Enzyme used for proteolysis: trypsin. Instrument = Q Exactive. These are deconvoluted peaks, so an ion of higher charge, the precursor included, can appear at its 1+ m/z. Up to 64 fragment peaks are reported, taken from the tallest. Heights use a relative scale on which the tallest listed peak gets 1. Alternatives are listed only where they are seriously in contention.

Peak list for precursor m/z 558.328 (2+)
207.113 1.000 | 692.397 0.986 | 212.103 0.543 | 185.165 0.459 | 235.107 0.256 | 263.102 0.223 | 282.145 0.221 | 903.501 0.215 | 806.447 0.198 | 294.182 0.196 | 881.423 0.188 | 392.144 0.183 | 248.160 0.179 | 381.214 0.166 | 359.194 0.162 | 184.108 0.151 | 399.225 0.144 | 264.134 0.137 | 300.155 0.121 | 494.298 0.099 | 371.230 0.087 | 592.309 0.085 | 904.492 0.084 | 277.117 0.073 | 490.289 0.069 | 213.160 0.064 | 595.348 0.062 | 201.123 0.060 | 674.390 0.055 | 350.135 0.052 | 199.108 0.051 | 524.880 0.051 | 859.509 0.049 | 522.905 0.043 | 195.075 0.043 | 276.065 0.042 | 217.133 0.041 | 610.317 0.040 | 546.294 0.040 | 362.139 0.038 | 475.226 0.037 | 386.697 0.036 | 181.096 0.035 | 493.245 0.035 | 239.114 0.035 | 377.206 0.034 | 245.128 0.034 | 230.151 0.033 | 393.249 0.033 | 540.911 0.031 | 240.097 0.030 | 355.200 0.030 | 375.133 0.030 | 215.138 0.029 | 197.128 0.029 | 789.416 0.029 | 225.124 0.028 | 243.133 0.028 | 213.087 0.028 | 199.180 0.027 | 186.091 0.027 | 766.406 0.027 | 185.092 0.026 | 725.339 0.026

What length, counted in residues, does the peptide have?
A total of 10 residues.

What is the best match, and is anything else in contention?
1) VIPNPTTVFK (prob. 0.99)

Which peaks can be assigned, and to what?
* 294.182 = y2+
* 393.249 = y3+
* 494.298 = y4+
* 595.348 = y5+
* 692.397 = y6+
* 806.447 = y7+
* 903.501 = y8+
* 213.160 = b2+
* 674.390 = y6-H2O+
* 789.416 = y7-NH3+
* 185.165 = a2+
* 282.145 = int. PTT-H2O
* 300.155 = int. PTT
* 399.225 = int. PTTV
* 546.294 = int. PTTVF
* 610.317 = int. PNPTTV

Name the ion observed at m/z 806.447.
The ion y7+ accounts for m/z 806.447: the last 7 residues (NPTTVFK), charge 1+.